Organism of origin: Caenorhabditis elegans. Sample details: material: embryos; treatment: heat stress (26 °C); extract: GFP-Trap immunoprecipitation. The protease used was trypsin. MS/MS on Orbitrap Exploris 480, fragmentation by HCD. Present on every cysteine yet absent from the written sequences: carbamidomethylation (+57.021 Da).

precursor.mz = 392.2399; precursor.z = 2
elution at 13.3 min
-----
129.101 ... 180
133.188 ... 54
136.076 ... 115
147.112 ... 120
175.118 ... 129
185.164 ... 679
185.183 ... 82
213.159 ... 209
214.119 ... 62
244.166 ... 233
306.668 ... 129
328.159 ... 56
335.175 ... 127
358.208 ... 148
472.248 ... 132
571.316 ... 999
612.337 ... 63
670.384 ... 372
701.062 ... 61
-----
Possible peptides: {"IVVNNPK": 0.99}
Error: +0.3 ppm
Backbone bonds with an ion: 6 of 6
Source protein: Transcription factor dpl-1 (dpl-1, Q22703)
Residues: 543-549
Precursor neutral mass: 782.465 Da
Residues the ladder does not order: none
Assignments:
- 129.10: y1-H2O
- 147.11: y1
- 185.16: a2
- 213.16: b2
- 214.12: internal VN
- 244.17: y2
- 328.16: internal VNN
- 358.21: y3
- 472.25: y4
- 571.32: y5
- 670.38: y6